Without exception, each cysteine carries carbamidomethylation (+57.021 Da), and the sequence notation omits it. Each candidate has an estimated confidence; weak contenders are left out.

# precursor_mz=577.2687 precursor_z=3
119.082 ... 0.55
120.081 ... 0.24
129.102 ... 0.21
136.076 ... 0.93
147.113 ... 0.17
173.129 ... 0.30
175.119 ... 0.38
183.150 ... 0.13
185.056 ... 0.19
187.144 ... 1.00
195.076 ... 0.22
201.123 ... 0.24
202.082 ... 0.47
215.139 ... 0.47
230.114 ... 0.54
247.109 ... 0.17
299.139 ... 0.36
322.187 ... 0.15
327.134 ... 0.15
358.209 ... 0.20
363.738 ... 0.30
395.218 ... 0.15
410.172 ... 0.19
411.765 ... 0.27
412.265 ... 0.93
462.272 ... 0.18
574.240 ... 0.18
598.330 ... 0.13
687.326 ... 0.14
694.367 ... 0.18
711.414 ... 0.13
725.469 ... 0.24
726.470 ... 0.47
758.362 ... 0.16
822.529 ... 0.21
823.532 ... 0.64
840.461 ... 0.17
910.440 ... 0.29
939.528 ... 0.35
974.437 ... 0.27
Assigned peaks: [(136.076, "immonium Y"), (175.119, "y1"), (230.114, "b2"), (395.218, "y3-CH4SO"), (574.240, "y4"), (687.326, "y5"), (694.367, "y6-CH4SO"), (758.362, "y6"), (910.440, "y8-CH4SO"), (974.437, "y8")]
Leading candidate: TQYYTVSEALDM(ox)HR (90%)
Mods: oxidation on M12 | Chemical formula: C74H112N20O26S | Explained intensity: 25% | From protein: 39S ribosomal protein L1, mitochondrial (mrpl-1, Q7KPW7) | Position in protein: 109-122 | Species: Caenorhabditis elegans | Measured neutral mass: 1728.784 Da | Order not shown by the fragments: T1-Q2, Y3-V6, S7-E8, D11-H13

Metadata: The study covers Caenorhabditis elegans and Homo sapiens. Digestion was done with trypsin. Fragment spectra were generated by HCD and measured on Q Exactive HF.